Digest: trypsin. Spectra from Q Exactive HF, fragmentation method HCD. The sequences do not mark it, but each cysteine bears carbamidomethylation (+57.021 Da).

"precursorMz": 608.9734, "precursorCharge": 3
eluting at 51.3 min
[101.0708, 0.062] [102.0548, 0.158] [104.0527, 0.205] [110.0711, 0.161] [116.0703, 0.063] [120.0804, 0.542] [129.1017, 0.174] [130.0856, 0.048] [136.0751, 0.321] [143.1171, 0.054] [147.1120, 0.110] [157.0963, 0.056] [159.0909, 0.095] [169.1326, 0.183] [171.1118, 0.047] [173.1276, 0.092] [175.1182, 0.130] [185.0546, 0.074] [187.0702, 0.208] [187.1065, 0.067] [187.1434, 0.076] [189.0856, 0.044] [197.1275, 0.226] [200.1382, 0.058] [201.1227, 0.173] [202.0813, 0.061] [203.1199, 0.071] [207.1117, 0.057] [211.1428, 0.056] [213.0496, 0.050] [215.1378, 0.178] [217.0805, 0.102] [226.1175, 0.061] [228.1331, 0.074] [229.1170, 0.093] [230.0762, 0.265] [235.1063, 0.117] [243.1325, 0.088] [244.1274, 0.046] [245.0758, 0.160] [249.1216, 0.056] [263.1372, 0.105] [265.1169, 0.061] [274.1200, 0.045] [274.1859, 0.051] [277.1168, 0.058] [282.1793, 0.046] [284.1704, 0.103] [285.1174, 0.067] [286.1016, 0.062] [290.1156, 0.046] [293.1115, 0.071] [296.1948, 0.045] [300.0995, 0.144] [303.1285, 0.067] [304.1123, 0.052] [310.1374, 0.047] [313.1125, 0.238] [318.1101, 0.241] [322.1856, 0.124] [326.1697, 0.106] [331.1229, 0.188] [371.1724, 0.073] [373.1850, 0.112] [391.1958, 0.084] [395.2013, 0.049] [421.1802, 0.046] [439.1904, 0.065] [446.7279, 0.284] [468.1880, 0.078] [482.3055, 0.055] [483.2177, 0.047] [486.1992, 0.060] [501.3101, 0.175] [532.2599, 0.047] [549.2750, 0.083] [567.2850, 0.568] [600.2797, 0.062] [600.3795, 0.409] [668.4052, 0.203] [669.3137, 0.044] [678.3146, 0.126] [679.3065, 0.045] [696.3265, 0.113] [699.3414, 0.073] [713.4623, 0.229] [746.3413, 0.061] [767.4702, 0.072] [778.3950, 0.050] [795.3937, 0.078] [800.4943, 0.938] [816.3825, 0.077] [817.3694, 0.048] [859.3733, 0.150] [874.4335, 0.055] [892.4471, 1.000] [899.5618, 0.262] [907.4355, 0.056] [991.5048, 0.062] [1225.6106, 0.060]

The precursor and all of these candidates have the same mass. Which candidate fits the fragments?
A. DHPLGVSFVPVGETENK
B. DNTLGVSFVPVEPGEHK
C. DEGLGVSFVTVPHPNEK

Option B. Matched b and y ions per candidate: 1 for A, 11 for B and 3 for C.

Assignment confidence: 0.99
Interpreted peaks:
892.4471	y8
567.2850	y5
120.0804	F immonium
446.7279	y8^2+
230.0762	b2
313.1125	b3-H2O
331.1229	b3
129.1017	y1-H2O
110.0711	H immonium
102.0548	E immonium
678.3146	y6-H2O
696.3265	y6
147.1120	y1
326.1697	int(PVE)
284.1704	y2
391.1958	int(GVSF)
549.2750	y5-H2O
795.3937	y7
816.3825	b8-H2O
303.1285	a3
226.1175	int(GVS-H2O)
202.0813	a2
1225.6106	y11
207.1117	y3^2+
874.4335	y8-H2O
213.0496	b2-NH3
395.2013	y3-H2O
130.0856	y1-NH3
817.3694	b8-NH3
483.2177	b5-H2O
244.1274	int(GVS)
421.1802	int(PGEH)
296.1948	int(VPV)
679.3065	y6-NH3
669.3137	b7-H2O